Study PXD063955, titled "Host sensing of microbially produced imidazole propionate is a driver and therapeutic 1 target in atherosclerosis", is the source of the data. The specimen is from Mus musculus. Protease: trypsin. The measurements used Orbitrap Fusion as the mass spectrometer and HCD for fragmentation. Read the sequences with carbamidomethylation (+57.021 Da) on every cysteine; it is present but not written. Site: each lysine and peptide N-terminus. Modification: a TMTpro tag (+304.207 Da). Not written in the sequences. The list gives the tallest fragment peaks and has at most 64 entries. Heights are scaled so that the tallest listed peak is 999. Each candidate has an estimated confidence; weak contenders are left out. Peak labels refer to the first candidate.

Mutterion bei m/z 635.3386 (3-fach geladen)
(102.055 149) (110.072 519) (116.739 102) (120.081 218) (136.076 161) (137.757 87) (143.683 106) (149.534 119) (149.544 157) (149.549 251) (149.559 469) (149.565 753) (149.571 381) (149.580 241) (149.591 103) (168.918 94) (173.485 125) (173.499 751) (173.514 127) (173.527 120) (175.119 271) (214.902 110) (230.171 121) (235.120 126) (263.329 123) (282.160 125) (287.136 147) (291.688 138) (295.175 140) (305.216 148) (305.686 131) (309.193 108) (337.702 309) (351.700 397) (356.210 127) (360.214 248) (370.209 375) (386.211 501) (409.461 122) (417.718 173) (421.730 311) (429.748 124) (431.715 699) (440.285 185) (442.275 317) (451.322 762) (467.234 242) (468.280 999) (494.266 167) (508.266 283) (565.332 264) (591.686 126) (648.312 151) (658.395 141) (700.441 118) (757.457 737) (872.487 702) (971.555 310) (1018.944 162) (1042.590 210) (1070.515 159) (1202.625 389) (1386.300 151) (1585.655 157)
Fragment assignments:
  175.12 y1 +R
  700.44 y6
  757.46 y7 +G
  872.49 y8 +N(+0.98)
  971.56 y9 +V
  1042.59 y10 +A
  1202.63 y11 +C
  468.28 b1 +Y
  565.33 b2 +P
  351.70 b3²⁺ +H
  431.72 b4²⁺ +C
  467.23 b5²⁺ +A
  287.14 y2-NH3
  440.29 a1
  102.06 immonium E
  110.07 immonium H
  136.08 immonium Y
  305.22 intact tag
Ranked matches:
* YPHCAVN(+0.98)GLLVAER, probability 0.99
PTMs: deamidation on N7; Elemental formula: C78[13C]7H135N21[15N]2O24S; Calculated monoisotopic mass: 1902.9947 Da; Backbone bonds with an ion: 9 of 13; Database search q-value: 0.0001; Residues whose order the peaks leave open: L9-E13